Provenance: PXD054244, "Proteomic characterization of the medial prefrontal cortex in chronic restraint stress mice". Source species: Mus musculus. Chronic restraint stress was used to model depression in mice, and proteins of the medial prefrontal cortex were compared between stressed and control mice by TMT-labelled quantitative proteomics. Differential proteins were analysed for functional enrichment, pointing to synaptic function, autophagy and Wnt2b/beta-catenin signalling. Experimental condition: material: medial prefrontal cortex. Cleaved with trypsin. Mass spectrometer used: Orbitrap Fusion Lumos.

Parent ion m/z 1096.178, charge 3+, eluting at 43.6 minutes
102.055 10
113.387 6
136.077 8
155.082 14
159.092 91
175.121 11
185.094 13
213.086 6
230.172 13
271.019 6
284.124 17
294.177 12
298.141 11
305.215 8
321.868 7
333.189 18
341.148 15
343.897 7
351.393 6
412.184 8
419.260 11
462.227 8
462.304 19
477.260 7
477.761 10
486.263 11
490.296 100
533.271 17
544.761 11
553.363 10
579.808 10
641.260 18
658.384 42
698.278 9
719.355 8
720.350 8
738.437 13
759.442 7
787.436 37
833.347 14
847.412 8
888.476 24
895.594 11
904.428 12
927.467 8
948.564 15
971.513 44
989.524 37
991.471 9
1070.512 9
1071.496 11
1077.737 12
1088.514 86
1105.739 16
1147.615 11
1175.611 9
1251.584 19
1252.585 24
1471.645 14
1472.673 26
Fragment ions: imm. E (102.055), imm. Y (136.077), internal PG (155.082), imm. W (159.092), y1 (175.121), internal PS (185.094), internal PGE (284.124), internal PAE (298.141), tag ion (305.215), y3 (333.189), internal PGEG (341.148), internal PGEGA (412.184), b2 (419.260), y4 (462.227), a3 (462.304), b3 (490.296), y5 (533.271), y11++ (544.761), b5 (658.384), y6 (719.355), b6 (787.436), y8 (847.412), b7 (888.476), y9 (904.428), b8-H2O (971.513), b8 (989.524), y10 (991.471), y11-H2O (1070.512), y11-NH3 (1071.496), y11 (1088.514), a9 (1147.615), b9 (1175.611), y12 (1251.584), y12 isotope (1252.585), y14 (1471.645)
Interpretation: [TMTpro]-GGAPAETTWPGEGAGGDGYYPSGGAWAEASR (99%)
Modified residues: a TMTpro tag on the N-terminus
Explained intensity: 75%
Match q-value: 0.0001
Protein match: BAG family molecular chaperone regulator 4 (Bag4, Q8CI61)
Protein positions: 55-85
Taxon: Mus musculus
Measured neutral mass: 3285.512 Da
Residues the ladder does not order: G1-G2, P4-A5, P10-D17, G18-Y19, G24-A25, A29-S30